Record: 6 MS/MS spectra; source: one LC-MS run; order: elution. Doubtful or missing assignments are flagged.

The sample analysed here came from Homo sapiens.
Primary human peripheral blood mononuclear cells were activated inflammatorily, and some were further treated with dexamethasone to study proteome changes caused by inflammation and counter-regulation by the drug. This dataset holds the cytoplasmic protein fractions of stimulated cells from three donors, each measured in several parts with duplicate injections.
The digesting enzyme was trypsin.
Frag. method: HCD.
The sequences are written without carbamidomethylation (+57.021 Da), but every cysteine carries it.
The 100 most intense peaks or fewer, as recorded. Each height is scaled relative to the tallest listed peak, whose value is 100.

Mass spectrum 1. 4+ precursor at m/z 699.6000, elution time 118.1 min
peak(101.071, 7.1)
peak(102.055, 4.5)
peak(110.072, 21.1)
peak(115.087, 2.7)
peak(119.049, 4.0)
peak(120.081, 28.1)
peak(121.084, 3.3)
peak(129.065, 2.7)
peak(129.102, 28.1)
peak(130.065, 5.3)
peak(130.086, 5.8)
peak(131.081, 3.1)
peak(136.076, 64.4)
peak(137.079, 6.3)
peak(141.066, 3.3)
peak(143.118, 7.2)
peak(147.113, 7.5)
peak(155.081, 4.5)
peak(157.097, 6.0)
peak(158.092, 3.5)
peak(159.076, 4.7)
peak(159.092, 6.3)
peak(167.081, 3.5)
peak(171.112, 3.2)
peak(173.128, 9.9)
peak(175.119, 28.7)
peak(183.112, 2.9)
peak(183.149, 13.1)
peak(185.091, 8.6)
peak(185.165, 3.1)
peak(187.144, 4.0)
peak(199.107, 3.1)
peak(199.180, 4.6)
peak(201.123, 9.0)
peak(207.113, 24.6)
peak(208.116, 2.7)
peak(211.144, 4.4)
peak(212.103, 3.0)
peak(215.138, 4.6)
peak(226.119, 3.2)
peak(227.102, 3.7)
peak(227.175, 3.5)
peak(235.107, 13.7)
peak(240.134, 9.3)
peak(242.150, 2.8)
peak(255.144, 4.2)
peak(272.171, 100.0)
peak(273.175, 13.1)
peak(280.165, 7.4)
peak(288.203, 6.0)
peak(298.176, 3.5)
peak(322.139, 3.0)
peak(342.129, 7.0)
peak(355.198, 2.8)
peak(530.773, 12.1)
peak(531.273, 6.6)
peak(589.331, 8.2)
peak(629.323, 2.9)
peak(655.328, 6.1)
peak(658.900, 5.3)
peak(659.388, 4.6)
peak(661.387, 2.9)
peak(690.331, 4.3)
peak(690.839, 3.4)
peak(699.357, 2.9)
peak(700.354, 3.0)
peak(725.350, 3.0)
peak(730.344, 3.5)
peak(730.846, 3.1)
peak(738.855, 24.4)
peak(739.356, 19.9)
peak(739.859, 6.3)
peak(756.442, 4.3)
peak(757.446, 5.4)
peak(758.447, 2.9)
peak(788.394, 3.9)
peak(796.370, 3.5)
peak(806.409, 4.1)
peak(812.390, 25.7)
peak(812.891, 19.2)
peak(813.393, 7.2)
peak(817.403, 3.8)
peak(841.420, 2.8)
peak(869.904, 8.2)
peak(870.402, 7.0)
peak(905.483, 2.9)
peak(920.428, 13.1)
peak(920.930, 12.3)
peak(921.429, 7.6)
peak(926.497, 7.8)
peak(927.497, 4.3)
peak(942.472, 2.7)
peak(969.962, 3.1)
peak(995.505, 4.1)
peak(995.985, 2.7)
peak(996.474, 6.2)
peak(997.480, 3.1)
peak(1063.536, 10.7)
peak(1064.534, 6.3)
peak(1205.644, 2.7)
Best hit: MAQVLRGTVTDFPGFDERADAETLR [90%]
Formula: C120H191N35O40S
Protein: Annexin A5 (ANXA5, P08758)
Labelled peaks: imm. Q at 101.07; imm. E at 102.06; imm. F at 120.08; imm. F iso1 at 121.08; y1-17 at 158.09; y1 at 175.12; y2 at 288.20; y9(2+) at 530.77; y9(2+) iso1 at 531.27; y5 at 589.33; y12(2+) at 690.33; y12(2+) iso1 at 690.84; y13-17(2+) at 730.34; y13-17(2+) iso1 at 730.85; y13(2+) at 738.86; y13(2+) iso1 at 739.36; y13(2+) iso2 at 739.86; y14(2+) at 812.39; y14(2+) iso1 at 812.89; y14(2+) iso2 at 813.39; y15(2+) at 869.90; y15(2+) iso1 at 870.40; y16(2+) at 920.43; y16(2+) iso1 at 920.93; y16(2+) iso2 at 921.43; y17(2+) at 969.96

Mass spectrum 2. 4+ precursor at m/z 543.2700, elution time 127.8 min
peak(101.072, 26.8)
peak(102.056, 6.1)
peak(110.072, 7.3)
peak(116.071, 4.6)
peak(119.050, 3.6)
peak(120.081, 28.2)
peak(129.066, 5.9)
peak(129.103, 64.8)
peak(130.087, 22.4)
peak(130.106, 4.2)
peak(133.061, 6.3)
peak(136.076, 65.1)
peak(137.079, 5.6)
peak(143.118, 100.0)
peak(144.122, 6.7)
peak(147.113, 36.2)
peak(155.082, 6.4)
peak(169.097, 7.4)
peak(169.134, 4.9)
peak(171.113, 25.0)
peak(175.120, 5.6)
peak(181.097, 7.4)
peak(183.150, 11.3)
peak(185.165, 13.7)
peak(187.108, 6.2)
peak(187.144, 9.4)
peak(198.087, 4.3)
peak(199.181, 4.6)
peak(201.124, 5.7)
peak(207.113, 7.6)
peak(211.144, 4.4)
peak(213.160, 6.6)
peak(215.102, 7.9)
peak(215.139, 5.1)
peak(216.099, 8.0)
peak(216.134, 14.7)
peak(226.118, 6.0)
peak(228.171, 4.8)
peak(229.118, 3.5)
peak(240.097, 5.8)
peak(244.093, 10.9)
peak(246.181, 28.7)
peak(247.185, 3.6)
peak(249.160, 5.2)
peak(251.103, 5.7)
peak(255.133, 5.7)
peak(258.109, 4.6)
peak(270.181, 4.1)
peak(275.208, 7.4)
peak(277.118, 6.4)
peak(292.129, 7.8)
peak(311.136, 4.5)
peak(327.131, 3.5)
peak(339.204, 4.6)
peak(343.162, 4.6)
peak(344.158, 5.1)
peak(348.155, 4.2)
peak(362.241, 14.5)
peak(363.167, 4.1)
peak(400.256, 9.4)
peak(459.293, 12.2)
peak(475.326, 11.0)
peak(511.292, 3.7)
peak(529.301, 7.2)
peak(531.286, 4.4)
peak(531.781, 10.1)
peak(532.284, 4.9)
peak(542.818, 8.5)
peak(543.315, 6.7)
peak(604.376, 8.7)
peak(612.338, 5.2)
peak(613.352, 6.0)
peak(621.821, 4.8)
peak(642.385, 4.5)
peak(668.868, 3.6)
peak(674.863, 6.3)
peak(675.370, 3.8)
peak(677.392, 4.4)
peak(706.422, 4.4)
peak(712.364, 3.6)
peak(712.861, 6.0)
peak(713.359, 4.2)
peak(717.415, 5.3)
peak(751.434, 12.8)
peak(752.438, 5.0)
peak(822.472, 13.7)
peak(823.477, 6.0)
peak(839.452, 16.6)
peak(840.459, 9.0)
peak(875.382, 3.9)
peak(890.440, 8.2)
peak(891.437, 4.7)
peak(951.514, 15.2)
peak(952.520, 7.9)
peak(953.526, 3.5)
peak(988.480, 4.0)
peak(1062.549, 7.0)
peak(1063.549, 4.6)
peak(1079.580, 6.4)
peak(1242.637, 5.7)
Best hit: GIVDQ(deam)SQQAYQEAFEISKK [35%] / GIVDQSQ(deam)QAYQEAFEISKK [30%] / GIVDQSQQ(deam)AYQEAFEISKK [25%]
The doubt is over which residue is modified.
Protein: 14-3-3 protein zeta/delta (YWHAZ, P63104)
Labelled peaks (first sequence): imm. Q at 101.07; imm. E at 102.06; imm. F at 120.08; y1-18 at 129.10; y1-17 at 130.09; y1-18 iso1 at 130.11; imm. Y at 136.08; imm. Y iso1 at 137.08; a2 at 143.12; a2 iso1 at 144.12; y1 at 147.11; b2 at 171.11; int IV-28 at 185.17; int VD-28 at 187.11; int SQ-18 at 198.09; int IS at 201.12; int IV at 213.16; int VD at 215.10; int SQ at 216.10; int SK at 216.13; int QE-18 at 240.10; int QE at 258.11; b3 at 270.18; y2 at 275.21; int FE at 277.12; int YQ at 292.13; int SQQ at 344.16; int EAF at 348.16; y3 at 362.24; int QAY at 363.17; y4 at 475.33; y9-18(2+) at 531.29; y9-17(2+) at 531.78; y9-17(2+) iso1 at 532.28; y10(2+) at 621.82; y12-18(2+) at 712.36; y12-17(2+) at 712.86; y12-17(2+) iso1 at 713.36; y6 at 751.43; y6 iso1 at 752.44; y7 at 822.47; y7 iso1 at 823.48; y8 at 951.51; y8 iso1 at 952.52; y8 iso2 at 953.53; y9-17 at 1062.55; y9-17 iso1 at 1063.55; y9 at 1079.58; y10 at 1242.64

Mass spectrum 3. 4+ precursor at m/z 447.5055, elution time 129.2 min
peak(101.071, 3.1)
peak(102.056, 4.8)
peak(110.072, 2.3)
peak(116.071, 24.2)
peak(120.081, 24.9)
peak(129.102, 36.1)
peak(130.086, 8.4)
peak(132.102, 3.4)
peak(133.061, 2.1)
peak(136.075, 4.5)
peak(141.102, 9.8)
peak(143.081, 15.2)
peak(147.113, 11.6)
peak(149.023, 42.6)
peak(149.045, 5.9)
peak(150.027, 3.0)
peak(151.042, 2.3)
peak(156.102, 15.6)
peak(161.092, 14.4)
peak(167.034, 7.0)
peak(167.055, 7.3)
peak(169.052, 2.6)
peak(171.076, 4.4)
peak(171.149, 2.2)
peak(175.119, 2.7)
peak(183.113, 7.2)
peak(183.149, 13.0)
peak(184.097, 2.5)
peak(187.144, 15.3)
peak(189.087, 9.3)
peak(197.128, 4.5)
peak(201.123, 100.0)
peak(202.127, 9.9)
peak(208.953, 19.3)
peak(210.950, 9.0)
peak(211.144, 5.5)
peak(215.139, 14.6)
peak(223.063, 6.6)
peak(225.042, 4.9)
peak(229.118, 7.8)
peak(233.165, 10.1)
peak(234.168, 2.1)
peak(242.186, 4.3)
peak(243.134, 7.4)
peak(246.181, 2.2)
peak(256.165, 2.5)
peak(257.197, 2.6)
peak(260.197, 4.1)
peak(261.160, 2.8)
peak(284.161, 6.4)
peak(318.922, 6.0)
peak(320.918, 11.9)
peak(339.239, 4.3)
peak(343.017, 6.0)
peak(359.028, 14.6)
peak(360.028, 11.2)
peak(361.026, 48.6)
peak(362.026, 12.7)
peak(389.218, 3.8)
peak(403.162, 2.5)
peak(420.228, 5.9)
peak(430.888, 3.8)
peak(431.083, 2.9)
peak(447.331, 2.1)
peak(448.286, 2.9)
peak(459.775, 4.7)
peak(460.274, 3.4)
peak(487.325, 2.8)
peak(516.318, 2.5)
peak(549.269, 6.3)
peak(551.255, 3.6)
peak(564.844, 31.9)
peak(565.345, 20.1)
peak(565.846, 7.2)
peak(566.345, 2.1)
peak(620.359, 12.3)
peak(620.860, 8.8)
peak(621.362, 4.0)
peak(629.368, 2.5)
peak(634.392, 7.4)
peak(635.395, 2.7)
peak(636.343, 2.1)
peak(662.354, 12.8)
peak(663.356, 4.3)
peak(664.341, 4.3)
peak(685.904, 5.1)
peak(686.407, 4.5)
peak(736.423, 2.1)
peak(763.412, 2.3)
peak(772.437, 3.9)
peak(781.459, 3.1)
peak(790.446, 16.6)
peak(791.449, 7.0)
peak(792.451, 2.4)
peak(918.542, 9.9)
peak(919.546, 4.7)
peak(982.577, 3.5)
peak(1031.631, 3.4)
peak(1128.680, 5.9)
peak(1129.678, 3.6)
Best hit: DISTLEPLKKLECLK [99%]
Formula: C79H139N19O25S
Protein: Acidic leucine-rich nuclear phosphoprotein 32 family member B (ANP32B, Q92688)
Labelled peaks: imm. E at 102.06; y1-18 at 129.10; y1-17 at 130.09; y1 at 147.11; a2 at 201.12; a2 iso1 at 202.13; b2 at 229.12; y2-18 at 242.19; y2 at 260.20; int PLK at 339.24; int LEC at 403.16; y3 at 420.23; y7(2+) at 459.78; y7(2+) iso1 at 460.27; y8(2+) at 516.32; y4 at 549.27; y9(2+) at 564.84; y9(2+) iso1 at 565.35; y9(2+) iso2 at 565.85; y9(2+) iso3 at 566.35; y10-18(2+) at 620.36; y10-18(2+) iso1 at 620.86; y10-18(2+) iso2 at 621.36; y10(2+) at 629.37; y5 at 662.35; y5 iso1 at 663.36; y11(2+) at 685.90; y11(2+) iso1 at 686.41; y12(2+) at 736.42; y6-18 at 772.44; y6 at 790.45; y6 iso1 at 791.45; y6 iso2 at 792.45; y7 at 918.54; y7 iso1 at 919.55; y8 at 1031.63; y9 at 1128.68; y9 iso1 at 1129.68

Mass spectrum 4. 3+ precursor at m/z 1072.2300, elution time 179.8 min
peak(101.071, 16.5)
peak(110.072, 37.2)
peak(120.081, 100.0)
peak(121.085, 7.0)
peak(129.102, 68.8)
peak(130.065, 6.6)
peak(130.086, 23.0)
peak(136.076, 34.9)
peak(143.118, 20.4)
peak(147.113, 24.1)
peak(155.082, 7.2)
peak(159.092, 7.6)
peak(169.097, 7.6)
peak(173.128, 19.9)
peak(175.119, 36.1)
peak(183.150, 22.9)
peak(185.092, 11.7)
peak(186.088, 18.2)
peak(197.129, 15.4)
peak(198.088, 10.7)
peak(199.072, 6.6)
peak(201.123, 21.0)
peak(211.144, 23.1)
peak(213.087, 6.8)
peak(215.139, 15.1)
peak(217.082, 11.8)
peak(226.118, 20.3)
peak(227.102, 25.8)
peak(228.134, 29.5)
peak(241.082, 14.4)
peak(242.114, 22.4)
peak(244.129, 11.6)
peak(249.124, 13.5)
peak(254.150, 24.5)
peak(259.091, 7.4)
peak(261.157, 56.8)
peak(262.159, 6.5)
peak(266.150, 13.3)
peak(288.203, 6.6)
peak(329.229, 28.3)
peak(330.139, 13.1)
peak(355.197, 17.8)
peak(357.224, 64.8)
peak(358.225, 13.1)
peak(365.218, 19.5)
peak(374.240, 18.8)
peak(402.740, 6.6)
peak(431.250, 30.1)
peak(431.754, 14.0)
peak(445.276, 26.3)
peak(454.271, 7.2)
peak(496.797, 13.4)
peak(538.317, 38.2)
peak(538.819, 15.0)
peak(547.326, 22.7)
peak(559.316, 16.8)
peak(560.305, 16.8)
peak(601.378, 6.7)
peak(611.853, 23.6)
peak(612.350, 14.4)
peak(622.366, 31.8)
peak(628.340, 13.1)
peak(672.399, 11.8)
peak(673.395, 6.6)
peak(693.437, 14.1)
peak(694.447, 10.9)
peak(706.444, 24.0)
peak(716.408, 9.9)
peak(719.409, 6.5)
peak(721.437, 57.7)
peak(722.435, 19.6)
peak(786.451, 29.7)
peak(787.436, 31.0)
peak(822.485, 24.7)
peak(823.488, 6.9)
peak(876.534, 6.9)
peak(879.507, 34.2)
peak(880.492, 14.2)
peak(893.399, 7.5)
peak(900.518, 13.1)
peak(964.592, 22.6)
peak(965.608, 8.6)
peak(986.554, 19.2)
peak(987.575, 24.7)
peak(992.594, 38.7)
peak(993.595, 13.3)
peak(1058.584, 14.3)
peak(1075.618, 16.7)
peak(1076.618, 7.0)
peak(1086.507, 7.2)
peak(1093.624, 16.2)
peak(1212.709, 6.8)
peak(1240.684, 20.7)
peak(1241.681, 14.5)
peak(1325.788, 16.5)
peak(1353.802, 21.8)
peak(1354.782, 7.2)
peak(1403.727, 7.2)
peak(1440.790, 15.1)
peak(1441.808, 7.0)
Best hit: RTVPPAVTGITFLSGGQSEEEASIN(deam)LNAINK [75%] / RTVPPAVTGITFLSGGQSEEEASINLNAINK with an M+1 precursor [15%] / RTVPPAVTGITFLSGGQSEEEASINLN(deam)AINK [10%]
Protein: Fructose-bisphosphate aldolase A (ALDOA, P04075)
Labelled peaks (first sequence): imm. Q at 101.07; imm. F at 120.08; imm. F iso1 at 121.09; y1-18 at 129.10; y1-17 at 130.09; y1 at 147.11; int PA at 169.10; int TV-28 at 173.13; int GQ at 186.09; int VP at 197.13; int SE-18 at 199.07; int TV at 201.12; int IT at 215.14; int SE at 217.08; int LN at 228.13; int EE-18 at 241.08; y2-17 at 244.13; int TF at 249.12; int EE at 259.09; y2 at 261.16; y2 iso1 at 262.16; int PPA at 266.15; a3 at 329.23; int SGGQ at 330.14; b3 at 357.22; b3 iso1 at 358.23; int VPPA at 365.22; y3 at 374.24; b8-18(2+) at 402.74; b9-18(2+) at 431.25; b9-18(2+) iso1 at 431.75; y4 at 445.28; b4 at 454.27; b10(2+) at 496.80; b11-18(2+) at 538.32; b11-18(2+) iso1 at 538.82; b11(2+) at 547.33; y5 at 559.32; b12-18(2+) at 611.85; b12-18(2+) iso1 at 612.35; b6 at 622.37; y6 at 672.40; a7 at 693.44; b7 at 721.44; b7 iso1 at 722.44; y7 at 787.44; b8 at 822.49; b8 iso1 at 823.49; b9 at 879.51; y8 at 900.52; a10 at 964.59; b10 at 992.59; b10 iso1 at 993.60; y10 at 1058.58; b11-18 at 1075.62; b11-18 iso1 at 1076.62; b11 at 1093.62; a12 at 1212.71; b12 at 1240.68; b12 iso1 at 1241.68; a13 at 1325.79; b13 at 1353.80

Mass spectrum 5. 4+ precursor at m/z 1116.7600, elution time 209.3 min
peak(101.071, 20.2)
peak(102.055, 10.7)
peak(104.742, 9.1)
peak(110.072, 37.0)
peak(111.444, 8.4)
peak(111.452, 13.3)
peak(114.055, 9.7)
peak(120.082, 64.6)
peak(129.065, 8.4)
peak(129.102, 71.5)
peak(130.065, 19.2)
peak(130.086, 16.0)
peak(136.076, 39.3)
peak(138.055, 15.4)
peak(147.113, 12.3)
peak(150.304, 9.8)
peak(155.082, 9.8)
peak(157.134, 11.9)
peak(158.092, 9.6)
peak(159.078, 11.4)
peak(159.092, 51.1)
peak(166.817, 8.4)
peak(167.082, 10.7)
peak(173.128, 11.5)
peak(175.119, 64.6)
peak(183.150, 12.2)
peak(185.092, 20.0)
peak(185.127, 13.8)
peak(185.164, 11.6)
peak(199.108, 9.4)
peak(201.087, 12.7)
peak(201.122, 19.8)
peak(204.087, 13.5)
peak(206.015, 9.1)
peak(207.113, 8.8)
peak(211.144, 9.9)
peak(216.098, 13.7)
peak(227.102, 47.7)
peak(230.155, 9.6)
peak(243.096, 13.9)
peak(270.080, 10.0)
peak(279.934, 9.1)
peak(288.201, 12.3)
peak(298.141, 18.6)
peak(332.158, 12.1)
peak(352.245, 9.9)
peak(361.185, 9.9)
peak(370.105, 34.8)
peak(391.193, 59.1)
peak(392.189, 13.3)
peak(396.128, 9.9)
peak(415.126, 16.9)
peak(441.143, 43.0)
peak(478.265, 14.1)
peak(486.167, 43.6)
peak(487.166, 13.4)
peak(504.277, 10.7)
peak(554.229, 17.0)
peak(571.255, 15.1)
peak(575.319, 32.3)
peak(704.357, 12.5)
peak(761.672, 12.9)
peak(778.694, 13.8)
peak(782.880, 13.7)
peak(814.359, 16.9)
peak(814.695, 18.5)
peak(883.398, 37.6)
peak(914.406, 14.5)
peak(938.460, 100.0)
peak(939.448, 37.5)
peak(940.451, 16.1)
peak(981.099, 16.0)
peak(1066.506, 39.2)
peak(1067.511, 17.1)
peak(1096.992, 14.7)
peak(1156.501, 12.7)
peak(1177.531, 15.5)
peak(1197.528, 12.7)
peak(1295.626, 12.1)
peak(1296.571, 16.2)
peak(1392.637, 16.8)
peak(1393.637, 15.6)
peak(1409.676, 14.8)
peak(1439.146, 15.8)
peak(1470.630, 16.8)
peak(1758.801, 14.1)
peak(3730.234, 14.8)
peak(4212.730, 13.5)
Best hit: QTGRPEMVVGWYHSHPGFGCWLSGVDINTQQSFEALSER with an M+1 precursor [75%] / QTGRPEMVVGWYHSHPGFGCWLSGVDIN(deam)TQQSFEALSER [10%]
Protein: 26S proteasome non-ATPase regulatory subunit 14 (PSMD14, O00487)
Labelled peaks (first sequence): a1 at 101.07; imm. E at 102.06; imm. H at 110.07; imm. F at 120.08; imm. Y at 136.08; y1-17 at 158.09; imm. W at 159.09; y1 at 175.12; y3 at 391.19; y4 at 504.28; y5 at 575.32; y6 at 704.36; y8 at 938.46; b26(3+) at 981.10; y9 at 1066.51; y9 iso1 at 1067.51; y10-17 at 1177.53; y11 at 1295.63; y12-17 at 1392.64; y12-17 iso1 at 1393.64; y12 at 1409.68

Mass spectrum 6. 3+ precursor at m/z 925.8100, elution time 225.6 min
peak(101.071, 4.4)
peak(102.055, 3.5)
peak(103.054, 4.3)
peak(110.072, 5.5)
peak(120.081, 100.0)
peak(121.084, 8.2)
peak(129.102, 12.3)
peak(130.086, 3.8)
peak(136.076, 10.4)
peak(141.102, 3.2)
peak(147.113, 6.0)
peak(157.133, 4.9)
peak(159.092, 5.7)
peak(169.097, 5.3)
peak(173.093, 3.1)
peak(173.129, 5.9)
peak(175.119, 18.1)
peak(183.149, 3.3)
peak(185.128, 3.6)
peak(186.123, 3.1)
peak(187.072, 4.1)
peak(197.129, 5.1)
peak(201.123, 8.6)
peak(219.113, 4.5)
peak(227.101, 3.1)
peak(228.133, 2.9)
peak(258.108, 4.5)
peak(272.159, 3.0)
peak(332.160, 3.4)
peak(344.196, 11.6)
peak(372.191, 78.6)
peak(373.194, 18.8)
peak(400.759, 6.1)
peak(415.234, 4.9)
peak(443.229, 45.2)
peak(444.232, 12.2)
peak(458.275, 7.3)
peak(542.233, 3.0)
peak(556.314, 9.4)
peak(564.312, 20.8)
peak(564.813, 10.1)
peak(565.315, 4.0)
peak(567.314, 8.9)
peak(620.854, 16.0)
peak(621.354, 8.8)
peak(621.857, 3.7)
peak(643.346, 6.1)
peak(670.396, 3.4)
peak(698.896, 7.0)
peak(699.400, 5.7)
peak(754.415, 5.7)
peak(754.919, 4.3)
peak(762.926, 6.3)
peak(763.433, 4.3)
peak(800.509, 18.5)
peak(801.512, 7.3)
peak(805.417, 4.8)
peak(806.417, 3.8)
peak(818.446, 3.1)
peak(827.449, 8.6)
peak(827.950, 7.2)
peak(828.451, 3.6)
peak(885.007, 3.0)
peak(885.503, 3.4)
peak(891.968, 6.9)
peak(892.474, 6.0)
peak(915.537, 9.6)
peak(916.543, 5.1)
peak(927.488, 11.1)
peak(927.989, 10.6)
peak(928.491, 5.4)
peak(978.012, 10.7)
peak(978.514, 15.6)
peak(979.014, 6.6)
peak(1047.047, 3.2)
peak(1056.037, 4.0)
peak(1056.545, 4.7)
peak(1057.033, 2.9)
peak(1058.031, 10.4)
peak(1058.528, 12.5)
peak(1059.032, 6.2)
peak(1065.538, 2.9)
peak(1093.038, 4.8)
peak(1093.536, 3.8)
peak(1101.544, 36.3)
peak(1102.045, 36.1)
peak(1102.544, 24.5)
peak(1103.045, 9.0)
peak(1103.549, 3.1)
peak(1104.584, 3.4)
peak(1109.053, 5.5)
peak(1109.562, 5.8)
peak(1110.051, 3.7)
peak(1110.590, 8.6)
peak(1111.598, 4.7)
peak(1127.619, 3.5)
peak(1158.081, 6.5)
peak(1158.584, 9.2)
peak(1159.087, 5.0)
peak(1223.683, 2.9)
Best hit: QLFALSCTAEEQGVLPDDLSGVIRR with an M+1 precursor [70%] / Q(deam)LFALSCTAEEQGVLPDDLSGVIRR [20%]
A deamidated peptide is hard to tell from a heavier isotope of the unmodified one.
Protein: Guanine nucleotide-binding protein G(i) subunit alpha-2 (GNAI2, P04899)
Labelled peaks (first sequence): a1 at 101.07; imm. E at 102.06; imm. F at 120.08; imm. F iso1 at 121.08; int AL-28 at 157.13; int TA at 173.09; int LS-28 at 173.13; y1 at 175.12; int AL at 185.13; int LS at 201.12; int FA at 219.11; int EQ at 258.11; int ALS at 272.16; b3-17 at 372.19; b3-17 iso1 at 373.19; y7(2+) at 400.76; b4-17 at 443.23; b4-17 iso1 at 444.23; y8(2+) at 458.28; b5-17 at 556.31; y10(2+) at 564.31; y10(2+) iso1 at 564.81; y10(2+) iso2 at 565.32; y11(2+) at 620.85; y11(2+) iso1 at 621.35; y11(2+) iso2 at 621.86; b6-17 at 643.35; y13(2+) at 698.90; y13(2+) iso1 at 699.40; y14-17(2+) at 754.42; y14-17(2+) iso1 at 754.92; y14(2+) at 762.93; y14(2+) iso1 at 763.43; y7 at 800.51; y7 iso1 at 801.51; y15-18(2+) at 818.45; y15(2+) at 827.45; y15(2+) iso1 at 827.95; y15(2+) iso2 at 828.45; y16(2+) at 891.97; y16(2+) iso1 at 892.47; y8 at 915.54; y8 iso1 at 916.54; y17(2+) at 927.49; y17(2+) iso1 at 927.99; y17(2+) iso2 at 928.49; y18(2+) at 978.01; y18(2+) iso1 at 978.51; y18(2+) iso2 at 979.01; y19(2+) at 1058.03; y19(2+) iso1 at 1058.53; y19(2+) iso2 at 1059.03; y20-17(2+) at 1093.04; y20-17(2+) iso1 at 1093.54; y20(2+) at 1101.54; y20(2+) iso1 at 1102.05; y20(2+) iso2 at 1102.54; y20(2+) iso3 at 1103.05; y10-17 at 1110.59; y10-17 iso1 at 1111.60; y10 at 1127.62; y21(2+) at 1158.08; y21(2+) iso1 at 1158.58; y21(2+) iso2 at 1159.09; y11-17 at 1223.68